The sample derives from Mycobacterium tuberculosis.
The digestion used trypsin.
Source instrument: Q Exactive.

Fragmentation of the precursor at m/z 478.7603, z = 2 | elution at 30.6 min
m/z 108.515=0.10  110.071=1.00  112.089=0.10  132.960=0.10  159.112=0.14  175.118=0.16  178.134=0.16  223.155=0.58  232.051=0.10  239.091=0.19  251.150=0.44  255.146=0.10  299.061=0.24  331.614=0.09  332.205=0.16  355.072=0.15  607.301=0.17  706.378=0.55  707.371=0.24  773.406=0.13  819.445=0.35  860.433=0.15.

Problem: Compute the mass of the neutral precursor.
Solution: That works out to 955.506 Da: (m/z − 1.00728) × 2.

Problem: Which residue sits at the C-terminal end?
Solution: It is arginine (R).

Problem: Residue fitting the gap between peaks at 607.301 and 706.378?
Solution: They sit 99.077 apart, and that matches valine (V) (residue mass 99.068).

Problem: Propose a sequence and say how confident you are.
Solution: HLVMFGPR (0.99)

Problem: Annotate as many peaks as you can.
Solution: imm H 110.07, a2 223.16, y6 706.38, b2 251.15, y7 819.45, y5 607.30, y1 175.12, b3-18 332.21, y2-17 255.15

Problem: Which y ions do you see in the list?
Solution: y1, y5, y6 and y7.

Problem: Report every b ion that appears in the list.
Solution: b2.